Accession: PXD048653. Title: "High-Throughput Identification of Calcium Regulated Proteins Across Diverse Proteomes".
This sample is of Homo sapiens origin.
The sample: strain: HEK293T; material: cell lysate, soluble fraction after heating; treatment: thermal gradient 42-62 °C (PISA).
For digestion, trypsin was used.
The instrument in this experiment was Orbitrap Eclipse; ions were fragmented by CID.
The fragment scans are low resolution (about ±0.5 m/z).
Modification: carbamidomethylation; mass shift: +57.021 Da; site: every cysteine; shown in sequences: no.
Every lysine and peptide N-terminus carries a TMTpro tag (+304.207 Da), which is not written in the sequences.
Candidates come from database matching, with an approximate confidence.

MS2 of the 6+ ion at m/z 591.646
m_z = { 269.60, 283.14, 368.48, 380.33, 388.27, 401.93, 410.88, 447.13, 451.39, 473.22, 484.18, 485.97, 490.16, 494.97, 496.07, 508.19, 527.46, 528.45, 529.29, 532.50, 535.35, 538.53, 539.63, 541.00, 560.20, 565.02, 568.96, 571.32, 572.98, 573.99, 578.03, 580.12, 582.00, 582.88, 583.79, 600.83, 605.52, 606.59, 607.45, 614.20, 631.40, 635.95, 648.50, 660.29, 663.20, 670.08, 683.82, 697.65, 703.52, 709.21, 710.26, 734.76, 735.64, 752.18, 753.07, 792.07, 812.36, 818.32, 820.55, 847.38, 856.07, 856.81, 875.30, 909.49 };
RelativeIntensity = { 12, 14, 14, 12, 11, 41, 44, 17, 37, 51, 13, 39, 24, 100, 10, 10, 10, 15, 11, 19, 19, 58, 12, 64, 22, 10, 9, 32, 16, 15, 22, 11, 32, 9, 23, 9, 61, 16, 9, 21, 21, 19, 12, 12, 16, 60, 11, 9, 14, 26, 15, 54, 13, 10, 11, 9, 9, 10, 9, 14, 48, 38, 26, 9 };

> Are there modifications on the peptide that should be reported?
No, none.

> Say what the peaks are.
{"451.39": "y1 +K", "538.53": "y2 +S", "820.55": "y5 +PGQ", "410.88": "y5^2", "494.97": "y7^2 +PA", "582.00": "y9^2 +SS", "535.35": "b2 +TE", "541.00": "b4^2 +IK", "605.52": "b5^2 +E", "670.08": "b6^2 +E", "734.76": "b7^2 +E", "792.07": "b8^2 +D", "856.07": "b9^2 +Q", "648.50": "b3 or y3-H2O", "539.63": "y2 isotope"}

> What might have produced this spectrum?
{"TEIKEEEDQPSTSATQSSPAPGQSK": 0.99}

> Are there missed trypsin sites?
The chain stayed uncut after K4, which makes 1.

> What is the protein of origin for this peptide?
Histone acetyltransferase p300 (EP300, Q09472), residues 1021 to 1045.

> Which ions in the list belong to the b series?
b2, b4, b5, b6, b7, b8 and b9.

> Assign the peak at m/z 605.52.
The ion observed at m/z 605.52 is b5^2. It represents the first 5 residues (TEIKE), charge 2+.